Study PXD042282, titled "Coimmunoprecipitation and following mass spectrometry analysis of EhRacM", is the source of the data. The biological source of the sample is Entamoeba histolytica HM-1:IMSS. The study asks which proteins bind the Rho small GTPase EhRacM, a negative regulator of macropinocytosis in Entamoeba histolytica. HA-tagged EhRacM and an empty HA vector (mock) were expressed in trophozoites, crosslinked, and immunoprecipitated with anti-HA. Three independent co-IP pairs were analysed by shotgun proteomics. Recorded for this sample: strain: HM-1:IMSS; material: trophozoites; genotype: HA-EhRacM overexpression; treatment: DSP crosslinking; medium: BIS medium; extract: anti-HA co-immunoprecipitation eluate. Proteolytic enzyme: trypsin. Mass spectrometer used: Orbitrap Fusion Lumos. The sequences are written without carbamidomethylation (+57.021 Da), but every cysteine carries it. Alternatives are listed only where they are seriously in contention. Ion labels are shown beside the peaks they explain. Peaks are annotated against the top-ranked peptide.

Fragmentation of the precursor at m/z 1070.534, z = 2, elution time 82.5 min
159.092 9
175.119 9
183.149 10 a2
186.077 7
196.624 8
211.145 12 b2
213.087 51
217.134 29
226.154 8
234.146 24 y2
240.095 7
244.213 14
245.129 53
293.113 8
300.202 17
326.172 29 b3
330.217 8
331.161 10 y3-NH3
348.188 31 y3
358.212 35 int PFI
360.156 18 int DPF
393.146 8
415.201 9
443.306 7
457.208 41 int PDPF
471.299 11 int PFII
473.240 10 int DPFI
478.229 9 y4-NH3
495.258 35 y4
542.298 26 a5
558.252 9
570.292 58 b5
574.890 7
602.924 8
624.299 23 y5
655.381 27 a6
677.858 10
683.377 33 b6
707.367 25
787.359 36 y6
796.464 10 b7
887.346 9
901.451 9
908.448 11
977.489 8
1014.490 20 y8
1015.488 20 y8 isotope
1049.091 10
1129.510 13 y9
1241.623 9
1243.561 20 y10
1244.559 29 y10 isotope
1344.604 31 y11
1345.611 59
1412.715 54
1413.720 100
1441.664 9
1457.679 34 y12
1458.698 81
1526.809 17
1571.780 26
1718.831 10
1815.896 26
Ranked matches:
- IPDPFIITNDNIYEFNSK (confidence 0.99)
Elemental formula: C99H146N22O31; Theoretical neutral mass: 2139.0524 Da; Bond coverage: 13 of 17; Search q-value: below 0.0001; Taxon: Entamoeba histolytica; Neutral mass: 2139.053 Da; Order taken from the database: I1-P2, P4-F5, N11-I12, S17-K18